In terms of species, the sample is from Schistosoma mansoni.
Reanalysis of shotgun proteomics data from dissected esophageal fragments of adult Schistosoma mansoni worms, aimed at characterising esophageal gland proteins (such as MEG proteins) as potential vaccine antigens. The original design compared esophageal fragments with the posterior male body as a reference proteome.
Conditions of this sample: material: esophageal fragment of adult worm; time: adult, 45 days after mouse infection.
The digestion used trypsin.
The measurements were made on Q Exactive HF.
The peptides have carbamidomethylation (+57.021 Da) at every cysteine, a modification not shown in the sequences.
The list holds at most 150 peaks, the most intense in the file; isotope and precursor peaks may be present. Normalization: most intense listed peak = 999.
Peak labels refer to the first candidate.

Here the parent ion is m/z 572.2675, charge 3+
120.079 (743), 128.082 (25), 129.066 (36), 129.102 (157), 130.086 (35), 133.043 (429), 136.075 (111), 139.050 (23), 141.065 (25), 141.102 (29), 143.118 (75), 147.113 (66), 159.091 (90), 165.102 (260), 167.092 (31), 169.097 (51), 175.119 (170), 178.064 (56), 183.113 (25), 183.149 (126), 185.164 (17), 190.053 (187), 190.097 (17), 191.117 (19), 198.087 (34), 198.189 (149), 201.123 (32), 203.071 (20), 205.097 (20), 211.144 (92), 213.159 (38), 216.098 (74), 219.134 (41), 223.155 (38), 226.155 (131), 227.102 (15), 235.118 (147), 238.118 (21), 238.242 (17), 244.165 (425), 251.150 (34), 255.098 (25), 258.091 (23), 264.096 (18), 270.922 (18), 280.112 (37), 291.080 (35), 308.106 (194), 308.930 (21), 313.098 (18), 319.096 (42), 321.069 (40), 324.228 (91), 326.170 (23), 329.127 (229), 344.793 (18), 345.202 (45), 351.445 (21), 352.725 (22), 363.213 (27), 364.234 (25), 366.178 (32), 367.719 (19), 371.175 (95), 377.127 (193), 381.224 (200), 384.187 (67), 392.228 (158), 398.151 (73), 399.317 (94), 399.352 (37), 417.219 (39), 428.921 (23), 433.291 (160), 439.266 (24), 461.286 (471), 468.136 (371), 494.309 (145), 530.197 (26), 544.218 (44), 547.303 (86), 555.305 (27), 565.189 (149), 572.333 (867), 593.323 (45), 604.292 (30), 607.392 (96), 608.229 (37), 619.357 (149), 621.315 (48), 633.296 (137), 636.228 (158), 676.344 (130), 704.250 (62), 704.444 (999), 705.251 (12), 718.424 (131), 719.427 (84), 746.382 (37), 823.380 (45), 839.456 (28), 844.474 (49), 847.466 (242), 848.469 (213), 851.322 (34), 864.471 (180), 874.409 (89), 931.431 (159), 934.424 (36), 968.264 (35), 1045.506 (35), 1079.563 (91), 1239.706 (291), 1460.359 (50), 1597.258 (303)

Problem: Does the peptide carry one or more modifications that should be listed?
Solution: No, nothing to report.

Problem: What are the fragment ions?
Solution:
y1 147.113
y2 244.165
y3 381.224
y3++ 191.117
y4 494.309
y5 607.392
y6 704.444
y6++ 352.725
y7 864.471
y9 1079.563
b2 308.106
b3 468.136
b4 565.189
b5 636.228
b7 851.322
y1-H2O 129.102
y1-NH3 130.086
y2-H2O 226.155
y3-H2O 363.213
a2 280.112
a5 608.229
internal PII 324.228
internal CPA 329.127
internal IIH 364.234
internal CPI 371.175
internal PASQ 384.187
internal PIIH 461.286
internal PASQC 544.218
F immonium 120.079
C(cam) immonium 133.043

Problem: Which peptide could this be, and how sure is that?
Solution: FCCPASQCPIIHPK
Probability correct: 0.99
Not ruled out: n/a

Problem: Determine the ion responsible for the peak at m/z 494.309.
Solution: The ion observed at m/z 494.309 is y4. It represents the last 4 residues (IHPK), charge 1+.

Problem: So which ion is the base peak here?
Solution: Peak m/z 704.444 -> y6: the last 6 residues (PIIHPK), charge 1+.